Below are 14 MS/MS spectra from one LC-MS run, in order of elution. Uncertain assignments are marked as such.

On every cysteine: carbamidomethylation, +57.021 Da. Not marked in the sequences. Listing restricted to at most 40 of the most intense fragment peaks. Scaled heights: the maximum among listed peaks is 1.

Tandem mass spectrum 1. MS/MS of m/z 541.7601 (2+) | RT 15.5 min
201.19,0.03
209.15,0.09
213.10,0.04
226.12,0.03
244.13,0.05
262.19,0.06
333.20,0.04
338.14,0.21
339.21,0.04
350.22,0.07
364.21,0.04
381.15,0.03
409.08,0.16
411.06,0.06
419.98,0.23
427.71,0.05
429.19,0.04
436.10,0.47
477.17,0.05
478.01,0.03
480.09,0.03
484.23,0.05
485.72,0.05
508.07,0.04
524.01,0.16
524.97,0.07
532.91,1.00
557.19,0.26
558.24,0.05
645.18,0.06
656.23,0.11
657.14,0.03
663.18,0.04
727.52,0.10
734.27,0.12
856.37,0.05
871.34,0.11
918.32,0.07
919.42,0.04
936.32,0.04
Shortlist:
* EPEAVHSADK	secure
Chemical formula: C45H71N13O18 | Theoretical neutral mass: 1081.5040 Da | Protein: Spore coat protein O (cotO, O31622) | Precursor neutral mass: 1081.506 Da
Fragment ions:
parent-H2O²⁺ 532.91
y5 557.19
y4 419.98
b3-H2O 338.14
b4-H2O 409.08
y6 656.23
y7 727.52
b2-H2O 209.15
b9-H2O 918.32
y2 262.19
b6-H2O 645.18
y9²⁺ 477.17
y8 856.37
y2-H2O 244.13
y5 isotope 558.24
b6 663.18
y7²⁺ 364.21
y3 333.20
b9-H2O isotope 919.42
b5-H2O 508.07
y6 isotope 657.14

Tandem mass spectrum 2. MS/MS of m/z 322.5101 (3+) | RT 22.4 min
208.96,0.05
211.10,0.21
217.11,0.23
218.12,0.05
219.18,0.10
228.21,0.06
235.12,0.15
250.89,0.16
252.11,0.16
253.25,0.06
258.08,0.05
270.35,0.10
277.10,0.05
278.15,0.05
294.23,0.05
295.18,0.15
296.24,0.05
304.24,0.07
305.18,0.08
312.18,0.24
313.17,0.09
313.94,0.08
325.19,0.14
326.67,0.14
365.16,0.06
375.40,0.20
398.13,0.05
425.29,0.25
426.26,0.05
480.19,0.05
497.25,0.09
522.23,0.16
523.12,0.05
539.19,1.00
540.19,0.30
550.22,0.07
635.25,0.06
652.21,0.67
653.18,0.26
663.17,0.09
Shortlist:
* SEPLNLHR	secure
Chemical formula: C41H68N14O13 | Theoretical neutral mass: 964.5090 Da | Protein: N-acetylmuramic acid 6-phosphate etherase (murQ, Q45582) | Precursor neutral mass: 964.508 Da
Fragment ions:
y4 539.19
y5 652.21
y4 isotope 540.19
y5 isotope 653.18
y3 425.29
y2 312.18
b2 217.11
y6²⁺ 375.40
y2-NH3 295.18
y5²⁺ 326.67
y4²⁺ 270.35
y3 isotope 426.26

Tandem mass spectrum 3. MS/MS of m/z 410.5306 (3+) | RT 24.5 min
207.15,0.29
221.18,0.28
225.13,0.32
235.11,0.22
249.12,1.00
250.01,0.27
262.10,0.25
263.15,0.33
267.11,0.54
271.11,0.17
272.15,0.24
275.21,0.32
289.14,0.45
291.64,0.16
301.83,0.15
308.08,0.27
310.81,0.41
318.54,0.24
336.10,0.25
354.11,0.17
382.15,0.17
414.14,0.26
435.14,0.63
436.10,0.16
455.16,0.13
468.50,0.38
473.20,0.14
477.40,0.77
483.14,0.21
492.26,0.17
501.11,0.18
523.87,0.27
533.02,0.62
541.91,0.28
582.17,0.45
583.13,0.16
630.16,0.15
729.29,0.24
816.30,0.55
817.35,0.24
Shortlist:
* FEHSFFCKK	secure
Chemical formula: C58H80N14O14S | Theoretical neutral mass: 1228.5699 Da | Protein: Sulfate adenylyltransferase (sat, O34764) | Precursor neutral mass: 1228.570 Da
Fragment ions:
a2 249.12
y7²⁺ 477.40
y3 435.14
y6 816.30
y4 582.17
y2 275.21
y8²⁺ 541.91
b3 414.14
y6 isotope 817.35
y5 729.29
y7³⁺ 318.54
b4-H2O 483.14
b4 501.11
y4²⁺ 291.64
y3 isotope 436.10
y4 isotope 583.13
b5-H2O 630.16

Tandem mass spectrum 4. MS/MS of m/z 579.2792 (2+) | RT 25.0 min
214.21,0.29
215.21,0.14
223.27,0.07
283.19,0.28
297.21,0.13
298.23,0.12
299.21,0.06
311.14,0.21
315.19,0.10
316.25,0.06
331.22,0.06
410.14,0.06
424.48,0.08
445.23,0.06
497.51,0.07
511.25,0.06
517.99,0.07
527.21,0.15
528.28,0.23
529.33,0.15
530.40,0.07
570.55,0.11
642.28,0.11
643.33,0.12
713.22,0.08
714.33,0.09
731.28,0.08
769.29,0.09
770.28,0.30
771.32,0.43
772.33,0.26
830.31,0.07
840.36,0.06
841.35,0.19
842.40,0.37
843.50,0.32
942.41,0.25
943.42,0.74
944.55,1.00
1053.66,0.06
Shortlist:
* YFVMGDNRR	probable
Chemical formula: C50H76N16O14S | Theoretical neutral mass: 1156.5448 Da | Protein: Signal peptidase I S (sipS, P28628) | Precursor neutral mass: 1156.544 Da
Fragment ions:
a2 283.19
b2 311.14
parent-H2O²⁺ 570.55
y6-NH3 731.28
b6 713.22
y7²⁺ 424.48
y7-NH3 830.31
y2 331.22
y3 445.23
b3 410.14

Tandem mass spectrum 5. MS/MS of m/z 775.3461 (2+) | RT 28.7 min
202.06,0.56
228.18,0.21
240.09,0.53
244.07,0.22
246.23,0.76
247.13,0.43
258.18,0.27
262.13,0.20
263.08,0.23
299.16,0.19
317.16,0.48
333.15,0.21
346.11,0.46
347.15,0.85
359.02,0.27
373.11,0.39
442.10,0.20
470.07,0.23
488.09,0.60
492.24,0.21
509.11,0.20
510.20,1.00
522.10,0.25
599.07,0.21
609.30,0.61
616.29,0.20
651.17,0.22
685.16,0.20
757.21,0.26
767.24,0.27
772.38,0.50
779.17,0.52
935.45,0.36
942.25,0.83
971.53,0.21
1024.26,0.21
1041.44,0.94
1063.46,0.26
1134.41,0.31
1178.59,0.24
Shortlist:
* NSDVYNTM[+15.9949]YIADK	secure
Chemical formula: C66H100N16O25S | Theoretical neutral mass: 1548.6766 Da | Protein: 2-oxoglutaramate amidase (mtnU, O31664) | Precursor neutral mass: 1548.678 Da
Fragment ions:
y5 609.30
b2 202.06
b3 317.16
y9 1134.41
y2-H2O 244.07
y8 971.53
y3 333.15
y2 262.13
b3-H2O 299.16

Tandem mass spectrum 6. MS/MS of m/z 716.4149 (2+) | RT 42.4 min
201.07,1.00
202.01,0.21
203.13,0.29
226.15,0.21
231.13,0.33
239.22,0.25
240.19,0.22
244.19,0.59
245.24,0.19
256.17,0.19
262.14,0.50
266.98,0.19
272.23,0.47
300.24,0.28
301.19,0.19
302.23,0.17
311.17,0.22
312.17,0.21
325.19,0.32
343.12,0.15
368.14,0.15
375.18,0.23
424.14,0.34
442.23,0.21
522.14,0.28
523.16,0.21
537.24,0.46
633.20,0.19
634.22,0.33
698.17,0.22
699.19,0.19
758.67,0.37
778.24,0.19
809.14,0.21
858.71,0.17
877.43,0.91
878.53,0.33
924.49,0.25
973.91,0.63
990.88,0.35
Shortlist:
* AALSVIPNEPPVPK	probable
Chemical formula: C66H110N16O19 | Theoretical neutral mass: 1430.8133 Da | Protein: Assimilatory nitrate reductase catalytic subunit (nasC, P42434) | Precursor neutral mass: 1430.815 Da
Fragment ions:
y8 877.43
y2 244.19
y5 537.24
y9 990.88
b5-H2O 424.14
y8 isotope 878.53
b4-H2O or y3-H2O 325.19
y2-H2O 226.15
b5 442.23
b3 256.17
b4 or y3 343.12

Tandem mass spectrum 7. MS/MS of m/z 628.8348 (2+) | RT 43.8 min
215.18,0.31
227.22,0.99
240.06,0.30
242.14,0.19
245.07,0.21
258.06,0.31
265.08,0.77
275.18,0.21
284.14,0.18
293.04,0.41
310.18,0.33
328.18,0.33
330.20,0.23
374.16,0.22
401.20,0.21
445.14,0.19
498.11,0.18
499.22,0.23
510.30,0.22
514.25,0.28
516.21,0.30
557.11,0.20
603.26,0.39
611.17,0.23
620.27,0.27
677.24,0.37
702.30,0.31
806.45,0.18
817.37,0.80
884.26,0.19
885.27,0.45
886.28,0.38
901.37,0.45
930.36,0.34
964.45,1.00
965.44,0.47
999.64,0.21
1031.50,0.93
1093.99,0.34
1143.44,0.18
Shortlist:
* ILEPMYYSLK	favoured
Precursor neutral mass: 1255.655 Da
Fragment ions:
b2 227.22
y7 901.37
a3 328.18
y8²⁺ 516.21
y3-NH3 330.20
y4 510.30
y2-H2O 242.14
y9 1143.44

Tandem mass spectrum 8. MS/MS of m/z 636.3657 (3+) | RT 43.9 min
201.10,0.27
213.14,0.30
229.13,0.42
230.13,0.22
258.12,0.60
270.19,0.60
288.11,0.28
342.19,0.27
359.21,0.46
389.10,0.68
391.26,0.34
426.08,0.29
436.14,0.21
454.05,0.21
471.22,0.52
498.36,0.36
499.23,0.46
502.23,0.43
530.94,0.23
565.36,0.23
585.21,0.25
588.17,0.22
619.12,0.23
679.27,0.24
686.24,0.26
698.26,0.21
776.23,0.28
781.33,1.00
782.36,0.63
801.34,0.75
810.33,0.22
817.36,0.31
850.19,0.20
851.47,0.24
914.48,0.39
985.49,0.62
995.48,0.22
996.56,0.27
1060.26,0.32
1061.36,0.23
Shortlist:
* KGTLVPTINAMPVNPNIK	probable
Chemical formula: C85H147N23O24S | Theoretical neutral mass: 1906.0710 Da | Protein: Polyketide synthase PksR (pksR, O31784) | Precursor neutral mass: 1906.075 Da
Fragment ions:
y7 781.33
y7 isotope 782.36
y4 471.22
b5 499.23
b10²⁺ 498.36
y7²⁺ 391.26
b4²⁺ 201.10
y5 585.21
b7-H2O 679.27
b10 995.48
b8 810.33

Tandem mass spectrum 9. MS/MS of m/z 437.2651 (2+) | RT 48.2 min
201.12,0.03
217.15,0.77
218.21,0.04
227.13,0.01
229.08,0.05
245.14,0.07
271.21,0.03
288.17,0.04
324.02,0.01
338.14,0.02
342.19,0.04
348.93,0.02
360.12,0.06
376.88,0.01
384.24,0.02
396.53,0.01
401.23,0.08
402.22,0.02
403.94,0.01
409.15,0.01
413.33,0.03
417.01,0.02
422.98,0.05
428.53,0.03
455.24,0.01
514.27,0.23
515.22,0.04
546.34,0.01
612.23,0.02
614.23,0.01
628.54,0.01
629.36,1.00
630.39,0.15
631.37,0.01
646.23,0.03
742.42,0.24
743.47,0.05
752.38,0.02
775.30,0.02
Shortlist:
* MIDLLLR	secure
Chemical formula: C39H72N10O10S | Theoretical neutral mass: 872.5154 Da | Protein: Polyketide biosynthesis protein PksE (pksE, O34787) | Precursor neutral mass: 872.516 Da
Fragment ions:
y5 629.36
a2 217.15
y6 742.42
y4 514.27
y5 isotope 630.39
y3 401.23
b2 245.14
b3 360.12
y6 isotope 743.47
b3-H2O 342.19
y4 isotope 515.22
y2 288.17
y2-NH3 271.21
y3 isotope 402.22

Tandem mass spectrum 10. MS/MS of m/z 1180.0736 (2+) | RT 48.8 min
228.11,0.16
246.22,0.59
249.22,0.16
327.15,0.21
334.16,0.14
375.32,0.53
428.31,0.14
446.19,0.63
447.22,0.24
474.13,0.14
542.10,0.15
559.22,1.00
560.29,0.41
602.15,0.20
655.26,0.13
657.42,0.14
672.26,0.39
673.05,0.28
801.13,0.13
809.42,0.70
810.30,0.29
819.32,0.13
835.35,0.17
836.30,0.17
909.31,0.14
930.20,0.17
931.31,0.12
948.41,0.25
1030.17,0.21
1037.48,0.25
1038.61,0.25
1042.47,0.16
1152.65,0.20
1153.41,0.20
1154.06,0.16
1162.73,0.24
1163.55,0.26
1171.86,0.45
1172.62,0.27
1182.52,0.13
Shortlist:
* FEGGTQTNIVCDEVHILAEAR	secure
Chemical formula: C100H159N29O35S | Theoretical neutral mass: 2358.1274 Da | Protein: Uncharacterized protein YqjE (yqjE, P54542) | Precursor neutral mass: 2358.133 Da
Fragment ions:
y5 559.22
y7 809.42
y4 446.19
y2 246.22
y3 375.32
parent-NH3²⁺ 1171.86
y5 isotope 560.29
y6 672.26
y7 isotope 810.30
b9 948.41
y9 1037.48
y4 isotope 447.22
b6-H2O 602.15
y10 1152.65
b8 835.35
a2 249.22
y2-H2O 228.11
b3 334.16
b5-H2O 474.13
y6-NH3 655.26

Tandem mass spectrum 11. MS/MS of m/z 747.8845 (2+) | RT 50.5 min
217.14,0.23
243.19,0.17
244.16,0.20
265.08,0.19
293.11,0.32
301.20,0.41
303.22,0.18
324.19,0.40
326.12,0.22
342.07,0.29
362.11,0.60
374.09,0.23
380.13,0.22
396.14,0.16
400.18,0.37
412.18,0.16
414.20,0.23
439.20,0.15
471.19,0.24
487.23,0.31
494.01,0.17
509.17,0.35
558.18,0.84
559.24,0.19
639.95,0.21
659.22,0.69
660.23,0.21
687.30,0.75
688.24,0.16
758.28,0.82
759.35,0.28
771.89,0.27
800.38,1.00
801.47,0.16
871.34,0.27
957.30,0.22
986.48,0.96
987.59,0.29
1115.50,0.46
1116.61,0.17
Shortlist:
* DTYEWLEAALKR	secure
Chemical formula: C68H103N17O21 | Theoretical neutral mass: 1493.7514 Da | Protein: Putative disulfide oxidoreductase YuzD (yuzD, O32118) | Precursor neutral mass: 1493.754 Da
Fragment ions:
y7 800.38
y8 986.48
y5 558.18
y6 687.30
b3-H2O 362.11
y9 1115.50
b4 509.17
y4 487.23
y8 isotope 987.59
b2 217.14
b3 380.13
y10²⁺ 639.95
y5 isotope 559.24
y2 303.22
y8²⁺ 494.01
y9 isotope 1116.61
y6 isotope 688.24
y7 isotope 801.47

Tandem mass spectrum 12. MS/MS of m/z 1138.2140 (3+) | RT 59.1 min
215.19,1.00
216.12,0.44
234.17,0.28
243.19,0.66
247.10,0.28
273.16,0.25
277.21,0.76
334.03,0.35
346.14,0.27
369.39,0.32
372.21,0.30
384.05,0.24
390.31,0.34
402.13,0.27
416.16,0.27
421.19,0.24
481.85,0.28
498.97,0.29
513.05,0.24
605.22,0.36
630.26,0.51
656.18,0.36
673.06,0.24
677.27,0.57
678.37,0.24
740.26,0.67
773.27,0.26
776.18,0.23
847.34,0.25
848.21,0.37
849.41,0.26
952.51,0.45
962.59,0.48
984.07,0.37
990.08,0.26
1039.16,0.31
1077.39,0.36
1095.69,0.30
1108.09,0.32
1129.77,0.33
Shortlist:
* EIFEGNTPLSENDIGVTEDQFDDAVNFLKR	probable
Chemical formula: C149H226N38O54 | Theoretical neutral mass: 3411.6107 Da | Protein: Uncharacterized protein YjcQ (yjcQ, O31639) | Precursor neutral mass: 3411.620 Da
Fragment ions:
a2 215.19
b2 243.19
y5 677.27
y8 962.59
y17²⁺ 984.07
y9 1077.39
b3 390.31
b3-H2O 372.21
y8²⁺ 481.85
y3 416.16
b7-H2O 773.27
y7 847.34
y5 isotope 678.37
y20³⁺ or y6 776.18

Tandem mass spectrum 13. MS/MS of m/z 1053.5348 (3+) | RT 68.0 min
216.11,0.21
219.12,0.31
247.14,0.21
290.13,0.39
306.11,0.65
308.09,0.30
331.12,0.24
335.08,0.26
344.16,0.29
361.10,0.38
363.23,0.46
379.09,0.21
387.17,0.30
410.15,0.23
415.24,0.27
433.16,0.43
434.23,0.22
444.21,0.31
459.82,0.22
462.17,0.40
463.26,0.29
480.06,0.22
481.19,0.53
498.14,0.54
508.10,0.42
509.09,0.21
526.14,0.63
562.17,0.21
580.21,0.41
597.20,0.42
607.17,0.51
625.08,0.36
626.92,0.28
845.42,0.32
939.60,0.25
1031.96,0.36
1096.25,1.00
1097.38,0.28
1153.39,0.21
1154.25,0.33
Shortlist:
* YGSAFVPMDEALAQVVIDLSNRPHLEMR	probable
Chemical formula: C139H220N38O42S2 | Theoretical neutral mass: 3157.5689 Da | Protein: Imidazoleglycerol-phosphate dehydratase (hisB, O34683) | Precursor neutral mass: 3157.583 Da
Fragment ions:
y19²⁺ 1096.25
y2 306.11
b5 526.14
b5-H2O 508.10
b4-H2O 361.10
y18²⁺ 1031.96
y22³⁺ 845.42
b3 308.09
y10²⁺ or y16³⁺ 626.92
y16²⁺ 939.60
b4 379.09
y20²⁺ 1153.39

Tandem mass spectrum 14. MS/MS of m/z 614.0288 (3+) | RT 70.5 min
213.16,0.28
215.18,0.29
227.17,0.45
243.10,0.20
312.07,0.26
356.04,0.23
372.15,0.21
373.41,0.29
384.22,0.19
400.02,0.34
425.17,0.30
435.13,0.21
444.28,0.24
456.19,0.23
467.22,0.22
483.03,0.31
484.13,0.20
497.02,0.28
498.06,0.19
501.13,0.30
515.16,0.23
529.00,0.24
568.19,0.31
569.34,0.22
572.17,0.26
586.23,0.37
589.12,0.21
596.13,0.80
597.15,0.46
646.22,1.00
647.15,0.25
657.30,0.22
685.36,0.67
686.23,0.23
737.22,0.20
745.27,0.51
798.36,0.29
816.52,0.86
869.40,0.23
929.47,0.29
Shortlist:
* LIPDVLFLIAVGNNSVR	probable
Chemical formula: C85H142N22O23 | Theoretical neutral mass: 1839.0618 Da | Protein: UDP-N-acetylbacillosamine N-acetyltransferase (epsM, P71063) | Precursor neutral mass: 1839.065 Da
Fragment ions:
y6 646.22
y8 816.52
y7 745.27
b2 227.17
y7²⁺ 373.41
y9 929.47
y5-NH3 572.17
y6 isotope 647.15
b8²⁺ or y9-H2O²⁺ 456.19
y5 589.12

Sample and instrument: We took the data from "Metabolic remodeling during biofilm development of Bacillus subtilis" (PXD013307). The specimen is from Bacillus subtilis subsp. subtilis NCIB 3610 = ATCC 6051 = DSM 10. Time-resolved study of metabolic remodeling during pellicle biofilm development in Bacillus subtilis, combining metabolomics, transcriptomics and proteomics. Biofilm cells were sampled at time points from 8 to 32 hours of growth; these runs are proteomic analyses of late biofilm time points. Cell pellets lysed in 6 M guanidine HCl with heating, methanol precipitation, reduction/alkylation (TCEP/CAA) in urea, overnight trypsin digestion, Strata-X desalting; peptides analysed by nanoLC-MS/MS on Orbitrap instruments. Sample details: strain: NCIB 3610; material: pellicle biofilm cells; time: 28 h. The proteins had been digested by trypsin. Fragmentation used: HCD. Expect fragment mass errors of up to 0.5 m/z.